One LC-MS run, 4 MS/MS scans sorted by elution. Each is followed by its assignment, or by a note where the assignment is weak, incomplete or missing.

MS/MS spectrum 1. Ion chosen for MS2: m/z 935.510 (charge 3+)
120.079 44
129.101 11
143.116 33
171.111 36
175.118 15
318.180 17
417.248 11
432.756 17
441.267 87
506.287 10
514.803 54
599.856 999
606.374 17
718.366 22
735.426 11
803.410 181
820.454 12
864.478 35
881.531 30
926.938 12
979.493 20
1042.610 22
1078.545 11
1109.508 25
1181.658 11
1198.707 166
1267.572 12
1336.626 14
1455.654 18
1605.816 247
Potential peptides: none found

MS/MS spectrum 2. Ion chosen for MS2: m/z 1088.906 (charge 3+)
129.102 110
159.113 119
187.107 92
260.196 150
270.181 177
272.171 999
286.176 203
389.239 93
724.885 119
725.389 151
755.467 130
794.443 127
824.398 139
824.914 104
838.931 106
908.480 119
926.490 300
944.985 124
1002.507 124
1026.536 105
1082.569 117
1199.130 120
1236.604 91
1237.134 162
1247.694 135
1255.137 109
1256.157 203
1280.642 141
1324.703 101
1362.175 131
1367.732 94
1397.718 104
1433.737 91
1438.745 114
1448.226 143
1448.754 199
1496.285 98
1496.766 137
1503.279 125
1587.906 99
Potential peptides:
#1 SVVLMSHLGRPDGVPMPDKYSLEPVAVELK via the M+1 peak (prob. 0.40)
Peak annotations: [(286.176, "b3"), (1448.754, "b14"), (270.181, "int(VAV)"), (725.389, "b14++ isotope"), (260.196, "y2"), (1247.694, "y11"), (755.467, "y7"), (794.443, "y14++"), (944.985, "b18++"), (1199.130, "y22++"), (724.885, "b14++"), (159.113, "a2"), (908.480, "y16++"), (1082.569, "parent-H2O+++"), (129.102, "y1-H2O"), (1255.137, "b23++"), (838.931, "b16++"), (1367.732, "y25++"), (389.239, "y3"), (187.107, "b2")]

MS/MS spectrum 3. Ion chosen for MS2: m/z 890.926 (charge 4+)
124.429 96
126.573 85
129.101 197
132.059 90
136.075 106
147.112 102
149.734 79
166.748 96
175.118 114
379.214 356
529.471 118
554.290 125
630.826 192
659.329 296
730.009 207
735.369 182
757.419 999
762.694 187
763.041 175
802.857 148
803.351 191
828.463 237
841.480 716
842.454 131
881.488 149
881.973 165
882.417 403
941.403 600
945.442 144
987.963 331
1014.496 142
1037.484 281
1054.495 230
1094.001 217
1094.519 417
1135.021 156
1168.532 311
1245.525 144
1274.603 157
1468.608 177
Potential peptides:
#1 KNHEEEMKEFSSQLAGQVNVEMDAAPGVDLTR via the M+1 peak (prob. 0.50)
#2 KN(+0.98)HEEEMKEFSSQLAGQVNVEMDAAPGVDLTR (prob. 0.05)
The extra dalton could be deamidation or an isotope peak.
Peak annotations (top candidate): [(757.419, "y7"), (379.214, "y7++"), (828.463, "y8"), (1094.001, "b19++"), (762.694, "b20+++"), (735.369, "y14-H2O++"), (1274.603, "y12"), (1135.021, "b20-NH3++"), (881.488, "y9-H2O"), (802.857, "b13++"), (175.118, "y1")]

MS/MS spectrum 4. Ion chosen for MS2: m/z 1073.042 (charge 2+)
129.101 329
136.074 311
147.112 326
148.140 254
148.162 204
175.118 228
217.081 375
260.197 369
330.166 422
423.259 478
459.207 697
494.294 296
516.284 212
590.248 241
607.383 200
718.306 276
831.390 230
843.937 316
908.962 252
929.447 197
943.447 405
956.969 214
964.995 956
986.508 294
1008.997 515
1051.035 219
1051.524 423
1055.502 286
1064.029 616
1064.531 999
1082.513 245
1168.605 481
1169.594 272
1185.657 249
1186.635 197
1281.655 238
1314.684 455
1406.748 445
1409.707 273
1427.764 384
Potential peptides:
#1 TDLEMQIEGLKEELAYLK + a sodium ion in place of a proton (+21.982 Da) (site open) (prob. 0.90)
Peak annotations: [(1064.531, "parent-NH3++"), (964.995, "y16++"), (459.207, "b4"), (1064.029, "parent-H2O++"), (1168.605, "y10-NH3"), (423.259, "y3"), (1314.684, "y11"), (330.166, "b3"), (943.447, "b16++"), (1427.764, "y12"), (217.081, "b2"), (260.197, "y2"), (129.101, "y1-H2O"), (147.112, "y1"), (843.937, "y14++"), (136.074, "immonium Y"), (494.294, "y4"), (718.306, "b6"), (1185.657, "y10"), (590.248, "b5"), (831.390, "b7"), (607.383, "y5")]

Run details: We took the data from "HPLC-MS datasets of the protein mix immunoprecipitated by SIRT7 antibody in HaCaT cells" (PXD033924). The origin of the sample is Homo sapiens. Experimental condition: strain: HaCaT; material: keratinocyte cell lysate; medium: DMEM with 10% fetal bovine serum. The peptides result from digestion with trypsin. The instrument in this experiment was Orbitrap Fusion; ions were fragmented by HCD.